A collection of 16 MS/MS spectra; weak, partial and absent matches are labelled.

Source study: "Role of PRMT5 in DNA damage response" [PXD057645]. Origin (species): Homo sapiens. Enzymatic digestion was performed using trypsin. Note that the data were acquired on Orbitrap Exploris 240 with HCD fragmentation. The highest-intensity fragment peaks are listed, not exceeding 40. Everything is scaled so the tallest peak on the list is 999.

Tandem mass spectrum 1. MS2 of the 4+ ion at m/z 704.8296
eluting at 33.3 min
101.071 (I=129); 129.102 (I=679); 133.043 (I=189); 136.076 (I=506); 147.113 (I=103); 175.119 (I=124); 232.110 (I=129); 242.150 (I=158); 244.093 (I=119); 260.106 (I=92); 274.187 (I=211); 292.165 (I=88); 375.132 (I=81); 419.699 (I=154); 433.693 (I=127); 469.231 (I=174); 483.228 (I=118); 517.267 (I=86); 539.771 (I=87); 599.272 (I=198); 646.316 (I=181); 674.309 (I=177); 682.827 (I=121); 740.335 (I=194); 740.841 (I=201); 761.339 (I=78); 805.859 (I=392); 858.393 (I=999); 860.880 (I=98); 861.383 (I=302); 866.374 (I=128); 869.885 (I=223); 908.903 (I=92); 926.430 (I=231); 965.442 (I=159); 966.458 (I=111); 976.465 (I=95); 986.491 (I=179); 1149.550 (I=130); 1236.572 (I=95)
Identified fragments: y1 (175.12), y2 (274.19), y4 (517.27), y5 (646.32), y6 (761.34), y7 (858.39), y8 (986.49), y9 (1149.55), y10 (1236.57), y11++ (682.83), y12++ (740.34), y13++ (805.86), y14++ (869.89), y15++ (926.43), b2++ (129.10), b7 (866.37), b7++ (433.69), b8 (965.44), b8++ (483.23), b9++ (539.77), y11-NH3++ (674.31), y14-H2O++ (860.88), y14-NH3++ (861.38), internal C(+57.02)V-CO (232.11), internal LQ (242.15), internal DQ (244.09), internal C(+57.02)V (260.11), internal YK (292.17), internal QMD (375.13), immonium Q (101.07), immonium C(cam) (133.04), immonium Y (136.08), y12++ iso1 (740.84)
Likeliest peptide: KKN(+0.98)GNYC(+57.02)VLQMDQSYKPDENEVR
Confidence: 80%
Could also be: KKNGN(+0.98)YC(+57.02)VLQMDQSYKPDENEVR [15%]
The fragments leave the site open.
Organism: Homo sapiens

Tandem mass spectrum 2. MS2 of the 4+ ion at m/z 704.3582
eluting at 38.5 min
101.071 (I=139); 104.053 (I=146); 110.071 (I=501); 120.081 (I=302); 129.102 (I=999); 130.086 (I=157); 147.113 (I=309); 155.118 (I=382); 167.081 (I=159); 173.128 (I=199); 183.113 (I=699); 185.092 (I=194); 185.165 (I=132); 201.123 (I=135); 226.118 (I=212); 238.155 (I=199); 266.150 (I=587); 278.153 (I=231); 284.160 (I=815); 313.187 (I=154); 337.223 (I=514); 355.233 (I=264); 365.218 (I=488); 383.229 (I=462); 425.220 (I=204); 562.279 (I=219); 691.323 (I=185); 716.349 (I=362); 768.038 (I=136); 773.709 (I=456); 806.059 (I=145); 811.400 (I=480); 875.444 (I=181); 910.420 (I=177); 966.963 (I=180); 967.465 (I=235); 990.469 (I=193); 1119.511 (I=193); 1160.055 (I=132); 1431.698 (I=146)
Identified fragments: y1 (147.11), y2 (278.15), y3 (425.22), y4 (562.28), y5 (691.32), y7 (875.44), y8 (990.47), y9 (1119.51), y12 (1431.70), y12++ (716.35), y15++ (910.42), y16++ (966.96), y20++ (1160.06), y20+++ (773.71), y21+++ (811.40), b2 (183.11), b3 (284.16), b4 (383.23), y1-H2O (129.10), y1-NH3 (130.09), b3-H2O (266.15), b4-H2O (365.22), a2 (155.12), a4 (355.23), internal PS-H2O (167.08), internal TV-CO (173.13), internal PS (185.09), internal TV (201.12), internal PSK (313.19), immonium Q (101.07), immonium M (104.05), immonium H (110.07), immonium F (120.08), y16++ iso1 (967.47)
Likeliest peptide: (+26.02)-VGTVIGSNKLEQMPSKEDAIEHFMK
Confidence: 90%
Monoisotopic mass: 2813.4092 Da
Intensity explained: 89%
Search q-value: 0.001
Organism: Homo sapiens

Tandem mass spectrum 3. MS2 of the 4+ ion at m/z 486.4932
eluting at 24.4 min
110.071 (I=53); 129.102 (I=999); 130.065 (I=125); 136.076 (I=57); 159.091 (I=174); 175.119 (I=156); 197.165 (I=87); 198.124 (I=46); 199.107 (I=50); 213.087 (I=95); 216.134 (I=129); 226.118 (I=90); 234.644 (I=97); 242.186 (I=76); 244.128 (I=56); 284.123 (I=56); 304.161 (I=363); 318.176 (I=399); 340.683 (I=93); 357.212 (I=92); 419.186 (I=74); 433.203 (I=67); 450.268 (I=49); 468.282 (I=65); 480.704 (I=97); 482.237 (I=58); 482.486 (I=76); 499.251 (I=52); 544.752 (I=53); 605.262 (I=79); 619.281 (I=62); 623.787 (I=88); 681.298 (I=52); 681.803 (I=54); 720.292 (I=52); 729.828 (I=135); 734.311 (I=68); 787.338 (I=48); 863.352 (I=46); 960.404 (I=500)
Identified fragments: y1 (175.12), y2 (318.18), y3 (433.20), y4 (619.28), y5 (734.31), y6 (863.35), y7 (960.40), y7++ (480.70), y8++ (544.75), y10++ (623.79), y11++ (681.30), y12++ (729.83), y13++ (787.34), b2 (242.19), b4-NH3 (468.28), b4-NH3++ (234.64), b6-NH3++ (340.68), precursor-NH3++++ (482.24), internal SK-H2O (198.12), internal DP (213.09), internal SK (216.13), internal KD (244.13), internal PDA (284.12), internal IKD (357.21), internal PDASK (499.25), immonium W (159.09), precursor-NH3++++ iso1 (482.49), y11++ iso1 (681.80)
Likeliest peptide: KIKDPDASKPEDWDE(+14.02)R
Confidence: 45%
Could also be: KIKDPDASKPE(+14.02)DWDER [20%]; KIKDPDASKPEDWD(+14.02)ER [15%]; KIKDPDASKPED(+14.02)WDER [5%]
The fragments leave the site open.
Organism: Homo sapiens

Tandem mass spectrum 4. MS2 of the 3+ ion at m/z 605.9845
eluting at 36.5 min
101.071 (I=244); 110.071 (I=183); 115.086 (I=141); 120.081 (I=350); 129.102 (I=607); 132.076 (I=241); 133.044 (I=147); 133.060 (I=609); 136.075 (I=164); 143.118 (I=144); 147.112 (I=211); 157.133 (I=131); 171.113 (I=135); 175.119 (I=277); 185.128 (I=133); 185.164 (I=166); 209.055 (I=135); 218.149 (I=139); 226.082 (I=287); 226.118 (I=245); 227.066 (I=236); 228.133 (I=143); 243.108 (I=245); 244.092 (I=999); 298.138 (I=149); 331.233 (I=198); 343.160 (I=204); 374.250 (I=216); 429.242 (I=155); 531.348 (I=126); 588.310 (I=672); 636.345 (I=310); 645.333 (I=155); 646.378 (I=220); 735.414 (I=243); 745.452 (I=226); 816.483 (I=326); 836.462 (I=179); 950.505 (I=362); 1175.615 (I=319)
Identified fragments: y1 (175.12), y3 (374.25), y5 (636.35), y6 (735.41), y7 (836.46), y8 (950.51), y10 (1175.62), y10++ (588.31), y11++ (645.33), b2 (244.09), b3 (343.16), b2-H2O (226.08), b2-NH3 (227.07), internal VA-CO (143.12), internal AL-CO (157.13), internal VA (171.11), internal AL (185.13), internal PQ (226.12), internal QV (228.13), internal QN (243.11), immonium Q (101.07), immonium F (120.08)
Likeliest peptide: N(+0.98)QVALNPQNTVFDAKR
Confidence: 80%
Could also be: NQ(+0.98)VALNPQNTVFDAKR [20%]
The fragments leave the site open.
Organism: Homo sapiens

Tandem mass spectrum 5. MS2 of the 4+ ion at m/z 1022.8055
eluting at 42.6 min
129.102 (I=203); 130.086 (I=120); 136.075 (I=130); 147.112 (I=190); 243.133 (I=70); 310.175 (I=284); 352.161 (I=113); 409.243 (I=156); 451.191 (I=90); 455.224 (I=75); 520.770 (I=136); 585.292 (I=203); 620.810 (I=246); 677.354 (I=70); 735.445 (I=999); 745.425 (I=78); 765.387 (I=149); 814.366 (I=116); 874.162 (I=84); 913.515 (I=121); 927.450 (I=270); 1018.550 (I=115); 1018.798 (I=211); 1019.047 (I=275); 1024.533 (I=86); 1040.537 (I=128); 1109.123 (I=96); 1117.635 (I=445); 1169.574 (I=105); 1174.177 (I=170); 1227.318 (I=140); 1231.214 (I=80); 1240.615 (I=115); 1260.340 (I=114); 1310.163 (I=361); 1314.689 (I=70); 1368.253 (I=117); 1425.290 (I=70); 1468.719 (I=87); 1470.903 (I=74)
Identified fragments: y1 (147.11), y2 (310.18), y3 (409.24), y12++ (735.45), y19++ (1117.64), y19+++ (745.43), y20++ (1174.18), y22+++ (874.16), y23++ (1368.25), b9 (814.37), b10 (927.45), b11 (1040.54), b11++ (520.77), b12 (1169.57), b12++ (585.29), b13 (1240.62), b13++ (620.81), b14++ (677.35), b15 (1468.72), b25++ (1310.16), b34+++ (1227.32), b35+++ (1260.34), b36+++ (1314.69), y1-H2O (129.10), y1-NH3 (130.09), y19-NH3++ (1109.12), b5-NH3 (451.19), b10-H2O++ (455.22), precursor-NH3++++ (1018.55), internal LE (243.13), immonium Y (136.08), precursor-NH3++++ iso1 (1018.80), precursor-NH3++++ iso2 (1019.05)
Likeliest peptide: KD(-18.01)GNASGTTLLEALDC(+57.02)ILPPTRPTDKPLRLPLQDVYK
Confidence: 35%

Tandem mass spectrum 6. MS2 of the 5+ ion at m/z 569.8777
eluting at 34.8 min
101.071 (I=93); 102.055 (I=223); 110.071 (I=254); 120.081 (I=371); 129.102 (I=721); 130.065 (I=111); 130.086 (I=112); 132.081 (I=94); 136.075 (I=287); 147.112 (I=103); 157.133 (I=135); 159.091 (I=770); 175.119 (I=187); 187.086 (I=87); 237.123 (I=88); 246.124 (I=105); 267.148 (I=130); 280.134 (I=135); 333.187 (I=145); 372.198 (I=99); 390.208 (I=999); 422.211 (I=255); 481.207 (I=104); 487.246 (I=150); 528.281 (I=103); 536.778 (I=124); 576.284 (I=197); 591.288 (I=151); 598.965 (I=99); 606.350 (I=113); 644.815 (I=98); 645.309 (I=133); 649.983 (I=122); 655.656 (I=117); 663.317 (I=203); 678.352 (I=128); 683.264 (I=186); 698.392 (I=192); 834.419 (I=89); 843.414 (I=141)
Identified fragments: y1 (175.12), y3 (333.19), y4 (390.21), y5 (576.28), y6 (663.32), b8++ (487.25), b9++ (536.78), b11++ (644.82), b16+++ (598.97), y4-H2O (372.20), y5-NH3++ (280.13), y6-H2O (645.31), immonium Q (101.07), immonium E (102.06), immonium H (110.07), immonium Y (136.08), immonium W (159.09)
Likeliest peptide: KNN(+0.98)RQPYAVSELAGHQTSAESWGTGR
Confidence: 35%
Could also be: KN(+0.98)NRQPYAVSELAGHQTSAESWGTGR [35%]; KNNRQ(+0.98)PYAVSELAGHQTSAESWGTGR [15%]
The fragments leave the site open.
Organism: Homo sapiens

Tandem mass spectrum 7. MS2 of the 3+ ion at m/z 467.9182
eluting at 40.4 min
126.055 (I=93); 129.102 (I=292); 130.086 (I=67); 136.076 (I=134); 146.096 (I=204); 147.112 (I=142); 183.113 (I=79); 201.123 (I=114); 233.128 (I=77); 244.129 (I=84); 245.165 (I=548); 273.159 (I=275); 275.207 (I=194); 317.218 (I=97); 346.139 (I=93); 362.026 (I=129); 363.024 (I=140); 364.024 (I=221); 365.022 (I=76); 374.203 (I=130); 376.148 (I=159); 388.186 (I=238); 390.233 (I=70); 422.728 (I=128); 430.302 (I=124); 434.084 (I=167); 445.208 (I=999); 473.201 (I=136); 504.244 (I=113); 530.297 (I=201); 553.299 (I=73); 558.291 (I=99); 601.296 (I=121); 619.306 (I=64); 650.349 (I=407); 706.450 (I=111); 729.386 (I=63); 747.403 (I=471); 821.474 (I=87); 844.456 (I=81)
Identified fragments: y1 (147.11), y2 (275.21), y3 (390.23), y4 (553.30), y5 (650.35), y6 (747.40), y6++ (374.20), y7 (844.46), y7++ (422.73), b2 (273.16), b3 (388.19), b4 (445.21), b5 (558.29), y1-H2O (129.10), y1-NH3 (130.09), y6-H2O (729.39), a2 (245.17), a5 (530.30), internal DK (244.13), internal PYD (376.15), internal PPYD (473.20), internal PYDK (504.24), internal PPYDK (601.30), immonium Y (136.08)
Likeliest peptide: (+26.02)-VFDGIPPPYDKK
Confidence: 90%
Monoisotopic mass: 1400.7340 Da
Intensity explained: 74%
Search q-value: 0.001

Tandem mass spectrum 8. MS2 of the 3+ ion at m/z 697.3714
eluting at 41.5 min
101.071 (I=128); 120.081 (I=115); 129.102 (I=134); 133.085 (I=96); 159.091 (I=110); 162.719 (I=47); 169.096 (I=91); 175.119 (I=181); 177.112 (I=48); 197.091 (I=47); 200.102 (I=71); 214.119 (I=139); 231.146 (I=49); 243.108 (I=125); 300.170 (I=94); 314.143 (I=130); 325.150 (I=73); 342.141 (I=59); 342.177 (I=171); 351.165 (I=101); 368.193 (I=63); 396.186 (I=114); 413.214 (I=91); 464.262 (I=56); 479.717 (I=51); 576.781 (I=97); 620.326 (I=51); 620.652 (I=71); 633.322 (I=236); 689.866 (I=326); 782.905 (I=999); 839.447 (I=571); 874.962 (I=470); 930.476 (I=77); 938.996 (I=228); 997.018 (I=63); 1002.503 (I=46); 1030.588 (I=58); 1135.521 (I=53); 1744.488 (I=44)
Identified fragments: y1 (175.12), y4 (464.26), y10++ (576.78), y11++ (633.32), y12++ (689.87), y13++ (782.91), y14++ (839.45), y15++ (874.96), y16++ (939.00), b2 (214.12), b3 (342.18), b4 (413.21), y10-NH3 (1135.52), y16-NH3++ (930.48), b2-NH3 (197.09), b3-NH3 (325.15), b4-NH3 (396.19), internal QA (200.10), internal NQ (243.11), internal IW (300.17), internal NQA (314.14), immonium Q (101.07), immonium F (120.08), immonium W (159.09)
Likeliest peptide: VNQAIWLLC(+57.02)TGARE(+14.02)AAFR
Confidence: 45%
Could also be: VNQAIWLLC(+57.02)TGAR(+14.02)EAAFR [45%]
The fragments leave the site open.
Organism: Homo sapiens

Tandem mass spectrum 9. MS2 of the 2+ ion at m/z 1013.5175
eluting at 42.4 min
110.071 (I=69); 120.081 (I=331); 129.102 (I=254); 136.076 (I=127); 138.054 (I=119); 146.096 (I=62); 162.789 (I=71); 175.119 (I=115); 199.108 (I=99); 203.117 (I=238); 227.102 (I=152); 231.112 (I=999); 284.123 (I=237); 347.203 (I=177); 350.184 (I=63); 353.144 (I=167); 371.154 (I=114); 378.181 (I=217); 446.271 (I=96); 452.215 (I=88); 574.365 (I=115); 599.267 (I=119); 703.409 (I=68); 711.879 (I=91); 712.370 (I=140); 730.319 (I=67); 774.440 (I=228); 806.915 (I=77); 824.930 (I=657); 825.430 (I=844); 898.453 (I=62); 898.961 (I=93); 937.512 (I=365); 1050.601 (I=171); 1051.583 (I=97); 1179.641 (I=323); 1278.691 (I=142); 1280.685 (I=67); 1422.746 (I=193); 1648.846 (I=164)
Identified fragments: y1 (175.12), y3 (347.20), y4 (446.27), y5 (574.37), y6 (703.41), y7 (774.44), y8 (937.51), y9 (1050.60), y10 (1179.64), y11 (1278.69), y13 (1422.75), y13++ (711.88), y15 (1648.85), y15++ (824.93), y16++ (898.45), b2 (231.11), b3 (378.18), b7-H2O (730.32), a1 (146.10), a2 (203.12), a3 (350.18), internal PE-CO (199.11), internal PE (227.10), internal PEG (284.12), internal PEGS (371.15), internal PEGSVE (599.27), immonium F (120.08), immonium Y (136.08), y15++ iso1 (825.43), y16++ iso1 (898.96)
Likeliest peptide: (+26.02)-FGFPEGSVELYAEKVATR
Confidence: 85%
Monoisotopic mass: 2025.0207 Da
Intensity explained: 85%
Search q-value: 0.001
Organism: Homo sapiens

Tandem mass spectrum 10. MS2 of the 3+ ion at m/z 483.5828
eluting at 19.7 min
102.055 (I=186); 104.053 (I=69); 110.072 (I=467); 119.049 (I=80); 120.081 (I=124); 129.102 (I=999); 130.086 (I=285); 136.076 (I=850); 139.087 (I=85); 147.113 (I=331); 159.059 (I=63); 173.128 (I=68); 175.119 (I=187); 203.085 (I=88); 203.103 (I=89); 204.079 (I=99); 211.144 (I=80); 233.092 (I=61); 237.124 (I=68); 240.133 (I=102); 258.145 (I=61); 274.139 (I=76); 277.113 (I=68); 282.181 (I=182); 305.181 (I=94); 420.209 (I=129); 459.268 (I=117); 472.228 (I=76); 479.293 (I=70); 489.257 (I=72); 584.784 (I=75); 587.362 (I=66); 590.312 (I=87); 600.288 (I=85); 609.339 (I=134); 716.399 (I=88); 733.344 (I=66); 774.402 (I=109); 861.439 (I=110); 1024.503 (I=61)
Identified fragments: y1 (175.12), y4 (459.27), y5 (587.36), y6 (716.40), y8++ (479.29), y10++ (609.34), b6 (733.34), a2 (204.08), immonium E (102.06), immonium M (104.05)
Likeliest peptide: GC(+71.04)MEKIEKGQVR
Confidence: 40%

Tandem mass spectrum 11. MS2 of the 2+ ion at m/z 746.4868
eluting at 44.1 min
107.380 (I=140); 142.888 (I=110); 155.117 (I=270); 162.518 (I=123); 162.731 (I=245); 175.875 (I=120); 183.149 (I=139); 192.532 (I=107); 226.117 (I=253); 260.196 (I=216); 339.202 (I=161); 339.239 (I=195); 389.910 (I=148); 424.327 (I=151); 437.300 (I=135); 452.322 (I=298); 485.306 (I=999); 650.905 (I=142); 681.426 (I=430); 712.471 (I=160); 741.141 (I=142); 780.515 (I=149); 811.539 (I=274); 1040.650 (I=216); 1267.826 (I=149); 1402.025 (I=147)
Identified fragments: y2 (260.20), y4 (485.31), y6 (681.43), y9 (1040.65), b1 (155.12), b3 (339.24), b4 (452.32), b6 (712.47), b7 (811.54), a4 (424.33), internal PQ (226.12), internal PQL (339.20)
Likeliest peptide: (+26.02)-KAIIIFVPVPQLK
Confidence: 90%
Monoisotopic mass: 1490.9589 Da
Intensity explained: 64%
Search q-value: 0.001
Organism: Homo sapiens

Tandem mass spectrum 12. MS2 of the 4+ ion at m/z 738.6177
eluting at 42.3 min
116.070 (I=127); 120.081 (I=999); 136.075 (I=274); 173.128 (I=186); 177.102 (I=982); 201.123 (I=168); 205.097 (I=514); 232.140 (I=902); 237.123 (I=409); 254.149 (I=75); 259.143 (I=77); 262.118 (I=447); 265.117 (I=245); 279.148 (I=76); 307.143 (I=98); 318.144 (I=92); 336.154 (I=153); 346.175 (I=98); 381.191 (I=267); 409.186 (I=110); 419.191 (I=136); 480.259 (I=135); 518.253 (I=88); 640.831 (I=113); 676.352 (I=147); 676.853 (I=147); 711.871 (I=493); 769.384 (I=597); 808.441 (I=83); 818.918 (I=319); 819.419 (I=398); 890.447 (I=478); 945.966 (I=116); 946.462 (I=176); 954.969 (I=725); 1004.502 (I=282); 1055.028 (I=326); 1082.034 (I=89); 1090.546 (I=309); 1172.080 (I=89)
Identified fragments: y2 (232.14), y7 (808.44), y11++ (640.83), y12++ (676.35), y13++ (711.87), y14++ (769.38), y15++ (818.92), y16++ (890.45), y17++ (954.97), y18++ (1004.50), y19++ (1055.03), y20++ (1090.55), y21++ (1172.08), b2 (205.10), b3 (262.12), b4 (409.19), y17-H2O++ (945.97), y17-NH3++ (946.46), y20-NH3++ (1082.03), a2 (177.10), a4 (381.19), internal VT-CO (173.13), internal VT (201.12), internal TY-CO (237.12), internal TY (265.12), internal TYA-H2O (318.14), internal TYA (336.15), immonium F (120.08), immonium Y (136.08), y12++ iso1 (676.85), y15++ iso1 (819.42)
Likeliest peptide: GFGFVTYATVEE(+14.02)VDAAMNARPHKVDGR
Confidence: 85%
Monoisotopic mass: 2950.4396 Da
Intensity explained: 92%
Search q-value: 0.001

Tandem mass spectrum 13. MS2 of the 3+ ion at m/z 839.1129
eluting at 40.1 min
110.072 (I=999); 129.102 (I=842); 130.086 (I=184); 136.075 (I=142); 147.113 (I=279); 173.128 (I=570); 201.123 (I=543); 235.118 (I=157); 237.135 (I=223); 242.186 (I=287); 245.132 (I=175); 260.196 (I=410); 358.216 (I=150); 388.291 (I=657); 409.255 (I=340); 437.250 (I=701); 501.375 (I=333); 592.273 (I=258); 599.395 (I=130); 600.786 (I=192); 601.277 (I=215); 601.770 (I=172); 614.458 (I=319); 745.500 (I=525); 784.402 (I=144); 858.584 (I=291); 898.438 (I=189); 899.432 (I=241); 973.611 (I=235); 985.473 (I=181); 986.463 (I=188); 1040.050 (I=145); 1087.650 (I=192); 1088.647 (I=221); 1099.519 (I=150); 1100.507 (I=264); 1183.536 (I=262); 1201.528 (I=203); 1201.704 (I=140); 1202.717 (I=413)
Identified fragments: y1 (147.11), y2 (260.20), y3 (388.29), y4 (501.38), y5 (614.46), y6 (745.50), y7 (858.58), y8 (973.61), y9 (1087.65), y10 (1201.70), y18++ (1040.05), b2 (201.12), b4 (437.25), b7 (784.40), b8 (898.44), b9 (985.47), b10 (1100.51), b11++ (601.28), y1-H2O (129.10), y1-NH3 (130.09), y2-H2O (242.19), b11-H2O (1183.54), b11-H2O++ (592.27), a2 (173.13), a4 (409.26), internal HP (235.12), internal VH (237.14), internal IM (245.13), internal IML (358.22), immonium H (110.07), immonium Y (136.08), y9 iso1 (1088.65)
Likeliest peptide: SIVHPSYNSN(+0.98)TLNNDIMLIKLK
Confidence: 60%
Could also be: SIVHPSYN(+0.98)SNTLNNDIMLIKLK [25%]
The fragments leave the site open.
Organism: Bos taurus

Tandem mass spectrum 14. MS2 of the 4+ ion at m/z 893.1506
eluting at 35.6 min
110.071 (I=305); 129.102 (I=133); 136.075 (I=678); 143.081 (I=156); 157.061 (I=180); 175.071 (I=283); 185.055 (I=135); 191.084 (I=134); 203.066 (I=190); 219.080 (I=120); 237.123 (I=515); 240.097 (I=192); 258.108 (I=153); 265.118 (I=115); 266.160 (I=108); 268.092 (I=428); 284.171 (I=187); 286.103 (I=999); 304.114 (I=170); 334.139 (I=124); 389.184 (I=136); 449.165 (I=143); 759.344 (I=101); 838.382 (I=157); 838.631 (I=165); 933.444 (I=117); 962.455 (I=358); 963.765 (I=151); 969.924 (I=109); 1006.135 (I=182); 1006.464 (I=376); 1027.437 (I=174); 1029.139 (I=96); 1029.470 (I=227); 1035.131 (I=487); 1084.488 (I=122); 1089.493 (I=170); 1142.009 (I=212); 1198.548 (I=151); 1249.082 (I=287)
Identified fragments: y2 (284.17), y6 (759.34), y15++ (969.92), y16++ (1027.44), y18++ (1142.01), y19++ (1198.55), y20++ (1249.08), y23+++ (933.44), y24+++ (962.46), y25+++ (1006.14), y26+++ (1035.13), y27+++ (1089.49), b2 (203.07), b3 (304.11), y1-H2O (129.10), y2-H2O (266.16), b2-H2O (185.06), b3-H2O (286.10), b4-H2O (449.17), a2 (175.07), internal SM-CO (191.08), internal SM (219.08), internal TY-CO (237.12), internal TY (265.12), immonium H (110.07), immonium Y (136.08), y25+++ iso1 (1006.46)
Likeliest peptide: DSTYSMSSTLTLTKDEYERHNSYTC(+71.04)EATHK
Confidence: 35%

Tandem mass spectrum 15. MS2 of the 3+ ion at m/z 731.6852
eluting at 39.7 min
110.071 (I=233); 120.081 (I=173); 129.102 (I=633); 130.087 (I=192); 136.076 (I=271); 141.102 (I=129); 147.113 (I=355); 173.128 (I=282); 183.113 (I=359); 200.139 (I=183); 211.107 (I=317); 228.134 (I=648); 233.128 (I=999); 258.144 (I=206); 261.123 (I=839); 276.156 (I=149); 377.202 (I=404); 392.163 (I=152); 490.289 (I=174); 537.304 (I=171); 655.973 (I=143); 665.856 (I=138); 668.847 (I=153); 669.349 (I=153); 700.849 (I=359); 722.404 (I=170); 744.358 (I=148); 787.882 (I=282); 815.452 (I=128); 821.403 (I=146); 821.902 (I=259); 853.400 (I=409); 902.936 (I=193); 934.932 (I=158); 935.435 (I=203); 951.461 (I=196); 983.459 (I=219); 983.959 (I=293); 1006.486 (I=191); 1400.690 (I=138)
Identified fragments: y1 (147.11), y2 (276.16), y3 (377.20), y4 (490.29), y11 (1400.69), y11++ (700.85), y12++ (744.36), y13++ (787.88), y14++ (853.40), y15++ (934.93), y16++ (983.46), y16+++ (655.97), b2 (228.13), y1-H2O (129.10), y1-NH3 (130.09), y2-H2O (258.14), y7-CH4SO (815.45), y11-CH4SO++ (668.85), y14-CH4SO++ (821.40), y15-CH4SO++ (902.94), y16-CH4SO++ (951.46), b2-NH3 (211.11), a2 (200.14), internal PY-CO (233.13), internal PY (261.12), internal PYM (392.16), immonium H (110.07), immonium Y (136.08), y11-CH4SO++ iso1 (669.35), y14-CH4SO++ iso1 (821.90), y15++ iso1 (935.44), y16++ iso1 (983.96)
Likeliest peptide: INPYMSSPC(+71.04)HIEM(+15.99)ILTEK
Confidence: 65%

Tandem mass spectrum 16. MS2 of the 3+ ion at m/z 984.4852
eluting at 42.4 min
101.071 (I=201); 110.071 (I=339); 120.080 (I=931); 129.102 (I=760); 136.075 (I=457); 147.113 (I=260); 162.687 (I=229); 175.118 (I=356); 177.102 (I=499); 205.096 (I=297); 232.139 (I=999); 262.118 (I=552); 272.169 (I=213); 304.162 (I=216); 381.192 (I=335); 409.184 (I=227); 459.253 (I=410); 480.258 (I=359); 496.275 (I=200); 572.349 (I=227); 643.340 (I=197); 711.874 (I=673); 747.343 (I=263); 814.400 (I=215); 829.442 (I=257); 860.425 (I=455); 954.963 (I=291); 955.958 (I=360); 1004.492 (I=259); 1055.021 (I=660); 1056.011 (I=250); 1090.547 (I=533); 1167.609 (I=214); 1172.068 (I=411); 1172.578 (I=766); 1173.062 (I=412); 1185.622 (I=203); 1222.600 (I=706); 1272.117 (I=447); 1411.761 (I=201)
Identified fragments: y1 (175.12), y2 (232.14), y13++ (711.87), y17++ (954.96), y18++ (1004.49), y19++ (1055.02), y20++ (1090.55), y21++ (1172.07), y22++ (1222.60), y23++ (1272.12), b2 (205.10), b3 (262.12), b4 (409.18), b11 (1172.58), a2 (177.10), a4 (381.19), internal GFV (304.16), internal HKVD (480.26), immonium H (110.07), immonium F (120.08), immonium Y (136.08)
Likeliest peptide: GFGFVTYATVEE(+14.02)VDAAMNARPHKVDGR
Confidence: 35%
Could also be: GFGFVTYATVE(+14.02)EVDAAMNARPHKVDGR [35%]; GFGFVTYATVEEVD(+14.02)AAMNARPHKVDGR [15%]
The fragments leave the site open.